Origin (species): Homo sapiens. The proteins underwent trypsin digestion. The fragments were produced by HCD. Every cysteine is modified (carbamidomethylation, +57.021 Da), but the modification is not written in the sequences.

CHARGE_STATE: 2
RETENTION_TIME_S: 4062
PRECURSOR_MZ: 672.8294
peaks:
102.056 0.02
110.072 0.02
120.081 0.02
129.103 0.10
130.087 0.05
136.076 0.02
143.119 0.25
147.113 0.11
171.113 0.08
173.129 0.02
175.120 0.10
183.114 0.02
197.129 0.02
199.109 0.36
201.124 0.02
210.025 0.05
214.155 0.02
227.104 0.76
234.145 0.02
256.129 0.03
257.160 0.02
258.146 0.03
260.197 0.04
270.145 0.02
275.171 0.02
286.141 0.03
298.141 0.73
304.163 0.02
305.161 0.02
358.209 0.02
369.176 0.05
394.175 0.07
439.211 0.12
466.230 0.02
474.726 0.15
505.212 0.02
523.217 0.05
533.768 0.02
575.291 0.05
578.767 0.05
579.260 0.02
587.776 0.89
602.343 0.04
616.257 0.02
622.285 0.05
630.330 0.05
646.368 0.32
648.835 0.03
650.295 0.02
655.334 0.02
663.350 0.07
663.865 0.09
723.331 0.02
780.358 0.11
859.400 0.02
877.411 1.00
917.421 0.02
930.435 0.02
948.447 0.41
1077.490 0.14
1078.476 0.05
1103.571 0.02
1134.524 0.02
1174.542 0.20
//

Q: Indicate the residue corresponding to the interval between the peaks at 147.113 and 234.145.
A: Subtraction gives 87.032, which matches the residue mass of serine (S) (87.032).

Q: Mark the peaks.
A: 147.113 y1 +K | 234.145 y2 +S | 394.175 y3 +C | 523.217 y4 +E | 622.285 y5 +V | 723.331 y6 +T | 780.358 y7 +G | 877.411 y8 +P | 439.211 y8++ | 948.447 y9 +A | 474.726 y9++ | 1077.490 y10 +E | 1174.542 y11 +P | 587.776 y11++ | 171.113 b2 +AV | 129.103 y1-H2O | 130.087 y1-NH3 | 505.212 y4-H2O | 859.400 y8-H2O | 930.435 y9-H2O | 578.767 y11-H2O++ | 579.260 y11-NH3++ | 143.119 a2 | 173.129 int(TV-CO) | 183.114 int(TV-H2O) | 197.129 int(VP) | 199.109 int(PE-CO) | 201.124 int(TV) | 227.104 int(PE) | 256.129 int(PGT) | 258.146 int(GTV) | 298.141 int(PEA) | 102.056 imm E

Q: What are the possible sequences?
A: AVPEAPGTVECSK
How sure: 99%
Runners-up: none close

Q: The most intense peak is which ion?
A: m/z 877.411 = y8; the last 8 residues (PGTVECSK), charge 1+.